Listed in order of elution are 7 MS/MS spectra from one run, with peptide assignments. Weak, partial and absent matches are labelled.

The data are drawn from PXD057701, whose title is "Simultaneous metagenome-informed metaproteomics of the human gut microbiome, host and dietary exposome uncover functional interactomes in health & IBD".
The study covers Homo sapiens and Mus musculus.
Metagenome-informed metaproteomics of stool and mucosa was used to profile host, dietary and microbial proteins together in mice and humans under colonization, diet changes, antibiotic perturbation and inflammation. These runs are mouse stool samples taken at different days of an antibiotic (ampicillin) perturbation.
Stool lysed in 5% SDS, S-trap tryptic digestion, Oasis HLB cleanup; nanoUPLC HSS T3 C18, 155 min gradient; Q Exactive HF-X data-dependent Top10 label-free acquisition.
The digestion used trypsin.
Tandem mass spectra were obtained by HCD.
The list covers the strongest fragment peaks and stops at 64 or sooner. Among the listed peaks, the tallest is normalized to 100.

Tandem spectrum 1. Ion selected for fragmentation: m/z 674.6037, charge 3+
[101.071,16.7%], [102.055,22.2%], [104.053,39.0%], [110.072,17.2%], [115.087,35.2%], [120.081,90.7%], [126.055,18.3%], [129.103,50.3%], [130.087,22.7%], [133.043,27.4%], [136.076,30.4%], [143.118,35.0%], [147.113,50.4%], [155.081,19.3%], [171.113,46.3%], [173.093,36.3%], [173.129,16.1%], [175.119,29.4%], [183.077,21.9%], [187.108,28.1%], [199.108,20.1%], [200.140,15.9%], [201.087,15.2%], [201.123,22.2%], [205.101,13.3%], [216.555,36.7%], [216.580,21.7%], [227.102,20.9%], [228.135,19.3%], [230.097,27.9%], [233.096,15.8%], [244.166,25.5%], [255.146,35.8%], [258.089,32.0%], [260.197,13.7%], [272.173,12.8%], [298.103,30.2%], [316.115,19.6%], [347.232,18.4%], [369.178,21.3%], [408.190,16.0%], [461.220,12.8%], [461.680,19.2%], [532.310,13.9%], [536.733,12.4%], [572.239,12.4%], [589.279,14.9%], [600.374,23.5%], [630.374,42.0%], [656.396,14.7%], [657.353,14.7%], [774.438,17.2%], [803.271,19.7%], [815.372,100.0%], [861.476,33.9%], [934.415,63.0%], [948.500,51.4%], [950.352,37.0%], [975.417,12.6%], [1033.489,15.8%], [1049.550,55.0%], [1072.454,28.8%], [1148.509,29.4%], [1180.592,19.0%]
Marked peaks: 147.113 [y1] | 244.166 [y2] | 461.220 [y4] | 589.279 [y5] | 815.372 [y7] | 408.190 [y7(2+)] | 975.417 [y8] | 1072.454 [y9] | 536.733 [y9(2+)] | 803.271 [b6] | 950.352 [b7] | 129.103 [y1-H2O] | 130.087 [y1-NH3] | 101.071 [Q immonium] | 102.055 [E immonium] | 110.072 [H immonium] | 120.081 [F immonium] | 133.043 [C(cam) immonium]
Peptide call: FQHN[+0.9840]DC[+57.0215]FPC[+57.0215]PEQGC[+57.0215]PK (0.75); alternatively FQ[+0.9840]HNDC[+57.0215]FPC[+57.0215]PEQGC[+57.0215]PK (0.20)
The doubt is over which residue is modified.
Protein's organism: Mus musculus

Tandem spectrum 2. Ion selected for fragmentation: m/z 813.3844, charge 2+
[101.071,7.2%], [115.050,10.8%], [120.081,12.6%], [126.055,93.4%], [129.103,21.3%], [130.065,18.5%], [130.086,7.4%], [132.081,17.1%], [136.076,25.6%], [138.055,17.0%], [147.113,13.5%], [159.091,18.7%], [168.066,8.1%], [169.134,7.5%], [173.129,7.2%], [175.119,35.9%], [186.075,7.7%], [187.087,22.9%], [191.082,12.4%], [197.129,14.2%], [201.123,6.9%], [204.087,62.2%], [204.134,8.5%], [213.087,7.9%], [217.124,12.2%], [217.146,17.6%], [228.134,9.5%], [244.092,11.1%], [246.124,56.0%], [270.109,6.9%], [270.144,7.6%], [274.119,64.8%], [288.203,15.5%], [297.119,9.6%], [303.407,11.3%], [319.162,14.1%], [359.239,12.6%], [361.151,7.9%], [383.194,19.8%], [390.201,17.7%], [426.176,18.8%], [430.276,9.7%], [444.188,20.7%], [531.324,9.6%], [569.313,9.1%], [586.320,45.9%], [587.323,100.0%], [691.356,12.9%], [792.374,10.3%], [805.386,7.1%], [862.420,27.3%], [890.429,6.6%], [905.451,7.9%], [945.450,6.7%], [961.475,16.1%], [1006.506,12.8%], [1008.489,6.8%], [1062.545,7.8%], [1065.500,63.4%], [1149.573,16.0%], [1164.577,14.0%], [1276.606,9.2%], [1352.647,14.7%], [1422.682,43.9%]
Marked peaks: 175.119 [y1] | 288.203 [y2] | 359.239 [y3] | 430.276 [y4] | 531.324 [y5] | 691.356 [y6] | 1065.500 [y8] | 1164.577 [y9] | 1352.647 [y11] | 274.119 [b2] | 361.151 [b3] | 444.188 [b4-H2O] | 246.124 [a2] | 159.091 [W immonium]
Peptide call: SWSTVGN[+203.0794]C[+57.0215]TAALR (0.90)
Share of listed intensity explained: 28%; Bond coverage: 10 of 12; Protein's organism: Mus musculus

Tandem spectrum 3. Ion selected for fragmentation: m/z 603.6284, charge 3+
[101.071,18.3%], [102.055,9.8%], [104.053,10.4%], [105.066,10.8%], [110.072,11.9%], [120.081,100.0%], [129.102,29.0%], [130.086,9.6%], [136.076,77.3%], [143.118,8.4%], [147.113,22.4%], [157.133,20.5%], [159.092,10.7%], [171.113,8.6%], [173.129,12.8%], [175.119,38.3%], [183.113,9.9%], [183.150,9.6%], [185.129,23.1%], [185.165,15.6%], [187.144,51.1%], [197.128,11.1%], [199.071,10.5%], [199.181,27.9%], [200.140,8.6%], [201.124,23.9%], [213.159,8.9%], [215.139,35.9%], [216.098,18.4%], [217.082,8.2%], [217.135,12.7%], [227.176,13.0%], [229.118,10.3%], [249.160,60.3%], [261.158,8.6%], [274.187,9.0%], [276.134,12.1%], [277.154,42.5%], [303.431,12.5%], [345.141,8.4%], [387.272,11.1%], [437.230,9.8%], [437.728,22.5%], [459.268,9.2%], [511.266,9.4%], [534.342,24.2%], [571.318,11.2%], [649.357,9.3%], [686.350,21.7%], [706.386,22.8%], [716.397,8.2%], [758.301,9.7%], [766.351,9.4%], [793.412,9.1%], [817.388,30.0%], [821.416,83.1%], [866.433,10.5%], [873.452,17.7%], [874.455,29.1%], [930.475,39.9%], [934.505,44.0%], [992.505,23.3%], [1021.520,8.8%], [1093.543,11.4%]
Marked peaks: 175.119 [y1] | 274.187 [y2] | 387.272 [y3] | 534.342 [y4] | 706.386 [y6] | 821.416 [y7] | 934.505 [y8] | 216.098 [b2] | 199.071 [b2-NH3] | 758.301 [b7-H2O] | 345.141 [internal QSE] | 101.071 [Q immonium] | 102.055 [E immonium] | 120.081 [F immonium]
Peptide call: SQSEQDTVLN[+0.9840]GDFIVR (0.99)
Share of listed intensity explained: 31%; Bond coverage: 8 of 15; Protein's organism: Mus musculus

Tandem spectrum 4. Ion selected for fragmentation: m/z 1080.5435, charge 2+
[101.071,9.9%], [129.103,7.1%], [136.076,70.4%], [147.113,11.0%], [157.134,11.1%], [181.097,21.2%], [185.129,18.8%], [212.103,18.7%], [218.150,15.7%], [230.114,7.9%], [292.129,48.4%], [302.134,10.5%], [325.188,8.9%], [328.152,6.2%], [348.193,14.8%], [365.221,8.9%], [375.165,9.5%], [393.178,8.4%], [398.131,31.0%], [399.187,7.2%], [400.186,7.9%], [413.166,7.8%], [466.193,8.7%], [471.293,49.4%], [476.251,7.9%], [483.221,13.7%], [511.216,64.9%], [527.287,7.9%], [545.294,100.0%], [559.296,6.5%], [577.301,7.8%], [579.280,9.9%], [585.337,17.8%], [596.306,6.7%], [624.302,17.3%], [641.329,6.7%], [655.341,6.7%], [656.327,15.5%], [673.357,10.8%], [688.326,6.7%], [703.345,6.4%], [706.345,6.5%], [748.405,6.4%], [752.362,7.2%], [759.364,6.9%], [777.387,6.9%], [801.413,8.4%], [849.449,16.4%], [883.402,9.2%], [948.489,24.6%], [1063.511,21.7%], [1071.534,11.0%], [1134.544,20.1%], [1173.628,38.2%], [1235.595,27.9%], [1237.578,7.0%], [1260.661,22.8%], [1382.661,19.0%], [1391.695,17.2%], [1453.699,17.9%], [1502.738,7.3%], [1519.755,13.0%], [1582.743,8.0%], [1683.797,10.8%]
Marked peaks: 147.113 [y1] | 471.293 [y4] | 585.337 [y5] | 748.405 [y6] | 849.449 [y7] | 1173.628 [y10] | 1260.661 [y11] | 1391.695 [y12] | 1519.755 [y13] | 641.329 [b6] | 129.103 [y1-H2O] | 1502.738 [y13-NH3] | 398.131 [b4-NH3] | 511.216 [b5-NH3] | 624.302 [b6-NH3] | 752.362 [b7-NH3] | 883.402 [b8-NH3] | 101.071 [a1] | 1071.534 [precursor-H2O(2+)] | 212.103 [internal NP] | 325.188 [internal PQV] | 375.165 [internal YNP] | 400.186 [internal N[+0.9840]GNL] | 703.345 [internal PQVTYN] | 136.076 [Y immonium]
Peptide call: QN[+0.9840]GNLLQMSPQVTYNPNLK (0.85); alternatively QNGN[+0.9840]LLQMSPQVTYNPNLK (0.10)
The doubt is over which residue is modified.
Share of listed intensity explained: 46%; Bond coverage: 9 of 18; Protein's organism: Mus musculus

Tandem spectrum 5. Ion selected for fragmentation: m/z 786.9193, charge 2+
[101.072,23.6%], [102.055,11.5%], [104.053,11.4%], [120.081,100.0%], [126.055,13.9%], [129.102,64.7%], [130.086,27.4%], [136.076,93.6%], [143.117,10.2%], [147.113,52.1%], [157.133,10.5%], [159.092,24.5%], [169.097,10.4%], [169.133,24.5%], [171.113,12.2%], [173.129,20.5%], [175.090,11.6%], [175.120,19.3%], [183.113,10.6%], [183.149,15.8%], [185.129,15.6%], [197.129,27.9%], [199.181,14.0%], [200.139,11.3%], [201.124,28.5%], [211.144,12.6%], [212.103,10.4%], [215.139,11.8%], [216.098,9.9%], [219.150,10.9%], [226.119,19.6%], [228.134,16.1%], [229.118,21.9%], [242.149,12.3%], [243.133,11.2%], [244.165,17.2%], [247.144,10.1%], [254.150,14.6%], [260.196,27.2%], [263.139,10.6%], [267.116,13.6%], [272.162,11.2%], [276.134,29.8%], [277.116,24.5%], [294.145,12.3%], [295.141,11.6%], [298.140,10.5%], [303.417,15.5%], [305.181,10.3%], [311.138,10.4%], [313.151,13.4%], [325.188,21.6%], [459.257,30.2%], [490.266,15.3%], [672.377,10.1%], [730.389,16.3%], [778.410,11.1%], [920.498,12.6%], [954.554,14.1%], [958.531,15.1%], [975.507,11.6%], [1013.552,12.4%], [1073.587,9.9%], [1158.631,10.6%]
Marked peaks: 147.113 [y1] | 260.196 [y2] | 1158.631 [y9] | 672.377 [y11(2+)] | 129.102 [y1-H2O] | 130.086 [y1-NH3] | 778.410 [precursor-NH3(2+)] | 102.055 [E immonium] | 159.092 [W immonium]
Peptide call: NN[+0.9840]GKEDLIWEILK (0.55); alternatively N[+0.9840]NGKEDLIWEILK (0.05); alternatively something else (0.40)
The doubt is over which residue is modified.

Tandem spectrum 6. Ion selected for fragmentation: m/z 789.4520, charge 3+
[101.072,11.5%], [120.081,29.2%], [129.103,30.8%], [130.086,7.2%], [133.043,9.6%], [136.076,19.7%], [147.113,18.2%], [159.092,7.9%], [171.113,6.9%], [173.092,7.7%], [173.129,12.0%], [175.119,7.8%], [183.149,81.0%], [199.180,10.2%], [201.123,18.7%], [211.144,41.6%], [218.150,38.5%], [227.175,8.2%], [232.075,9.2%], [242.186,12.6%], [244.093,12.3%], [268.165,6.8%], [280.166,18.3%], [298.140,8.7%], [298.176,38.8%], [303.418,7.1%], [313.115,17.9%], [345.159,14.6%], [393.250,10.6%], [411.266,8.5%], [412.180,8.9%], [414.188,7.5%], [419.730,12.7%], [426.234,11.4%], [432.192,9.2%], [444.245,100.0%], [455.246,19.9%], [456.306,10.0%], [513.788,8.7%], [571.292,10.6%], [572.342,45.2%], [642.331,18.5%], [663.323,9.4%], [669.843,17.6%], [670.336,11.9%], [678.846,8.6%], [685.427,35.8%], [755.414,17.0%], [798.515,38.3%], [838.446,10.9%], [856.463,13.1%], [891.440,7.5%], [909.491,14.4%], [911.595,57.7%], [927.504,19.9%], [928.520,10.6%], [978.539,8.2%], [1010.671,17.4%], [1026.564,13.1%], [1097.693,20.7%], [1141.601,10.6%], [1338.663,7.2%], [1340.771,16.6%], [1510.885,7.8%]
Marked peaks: 147.113 [y1] | 218.150 [y2] | 444.245 [y4] | 572.342 [y5] | 685.427 [y6] | 798.515 [y7] | 911.595 [y8] | 456.306 [y8(2+)] | 1010.671 [y9] | 1097.693 [y10] | 1340.771 [y12] | 1510.885 [y14] | 978.539 [y18(2+)] | 211.144 [b2] | 298.176 [b3] | 411.266 [b4] | 571.292 [b5] | 642.331 [b6] | 755.414 [b7] | 856.463 [b8] | 927.504 [b9] | 1026.564 [b10] | 1141.601 [b11] | 129.103 [y1-H2O] | 130.086 [y1-NH3] | 201.123 [y2-NH3] | 426.234 [y4-H2O] | 280.166 [b3-H2O] | 393.250 [b4-H2O] | 838.446 [b8-H2O] | 909.491 [b9-H2O] | 1338.663 [b13-H2O] | 183.149 [a2] | 171.113 [internal AV] | 173.092 [internal TA] | 199.180 [internal LL-CO] | 227.175 [internal LL] | 232.075 [internal C[+57.0215]A] | 242.186 [internal LK] | 244.093 [internal DQ] | 298.140 [internal PEA] | 345.159 [internal LC[+57.0215]A] | 432.192 [internal SLC[+57.0215]A] | 101.072 [Q immonium] | 133.043 [C(cam) immonium]
Peptide call: PLSLC[+57.0215]ALTAVDQSVLLLKPEAK (0.99)
Share of listed intensity explained: 80%; Bond coverage: 19 of 21; Protein's organism: Mus musculus

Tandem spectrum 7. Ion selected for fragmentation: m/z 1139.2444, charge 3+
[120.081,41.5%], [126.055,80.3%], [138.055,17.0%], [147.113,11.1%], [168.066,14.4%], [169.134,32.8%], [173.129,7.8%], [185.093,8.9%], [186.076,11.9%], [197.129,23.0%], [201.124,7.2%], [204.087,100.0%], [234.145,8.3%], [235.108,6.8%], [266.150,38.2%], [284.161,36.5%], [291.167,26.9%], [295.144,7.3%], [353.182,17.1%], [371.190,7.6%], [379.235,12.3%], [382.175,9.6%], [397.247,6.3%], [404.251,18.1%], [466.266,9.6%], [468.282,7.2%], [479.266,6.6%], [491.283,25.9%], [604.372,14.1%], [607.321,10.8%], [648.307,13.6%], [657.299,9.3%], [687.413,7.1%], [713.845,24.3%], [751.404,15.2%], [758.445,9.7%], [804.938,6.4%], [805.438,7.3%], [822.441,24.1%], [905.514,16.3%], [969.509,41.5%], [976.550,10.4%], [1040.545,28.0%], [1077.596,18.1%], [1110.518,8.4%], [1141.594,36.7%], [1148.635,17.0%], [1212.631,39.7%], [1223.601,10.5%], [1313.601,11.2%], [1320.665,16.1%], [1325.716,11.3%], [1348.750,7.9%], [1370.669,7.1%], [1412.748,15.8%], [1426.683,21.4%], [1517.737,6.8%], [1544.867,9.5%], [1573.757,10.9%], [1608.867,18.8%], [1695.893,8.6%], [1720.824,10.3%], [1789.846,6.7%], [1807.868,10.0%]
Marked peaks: 147.113 [y1] | 234.145 [y2] | 291.167 [y3] | 404.251 [y4] | 491.283 [y5] | 604.372 [y6] | 751.404 [y7] | 822.441 [y8] | 969.509 [y9] | 1040.545 [y10] | 1141.594 [y11] | 1212.631 [y12] | 1325.716 [y13] | 1412.748 [y14] | 1608.867 [y16] | 804.938 [y16(2+)] | 1695.893 [y17] | 479.266 [b4] | 607.321 [b5] | 1313.601 [b10] | 657.299 [b10(2+)] | 1426.683 [b11] | 713.845 [b11(2+)] | 1573.757 [b12] | 1720.824 [b13] | 1807.868 [b14] | 758.445 [y8-CH4SO] | 905.514 [y9-CH4SO] | 976.550 [y10-CH4SO] | 1077.596 [y11-CH4SO] | 1148.635 [y12-CH4SO] | 1348.750 [y14-CH4SO] | 1544.867 [y16-CH4SO] | 1789.846 [b14-H2O] | 169.134 [internal PV-CO] | 173.129 [internal SI-CO] | 185.093 [internal SP] | 197.129 [internal PV] | 201.124 [internal SI] | 235.108 [internal FS] | 266.150 [internal SPV-H2O] | 284.161 [internal SPV] | 295.144 [internal FF] | 382.175 [internal FFS] | 397.247 [internal PVSI] | 468.282 [internal PVSIA] | 120.081 [F immonium] | 805.438 [y16(2+) iso1]
Peptide call: ELVHQSN[+203.0794]TSNIFFSPVSIATAFAM[+15.9949]LSLGSK (0.35); alternatively ELVHQSNTSN[+203.0794]IFFSPVSIATAFAM[+15.9949]LSLGSK (0.35); alternatively ELVHQS[+203.0794]NTSNIFFSPVSIATAFAM[+15.9949]LSLGSK (0.10); alternatively ELVHQSNTS[+203.0794]NIFFSPVSIATAFAM[+15.9949]LSLGSK (0.05); alternatively something else (0.15)
The doubt is over which residue is modified.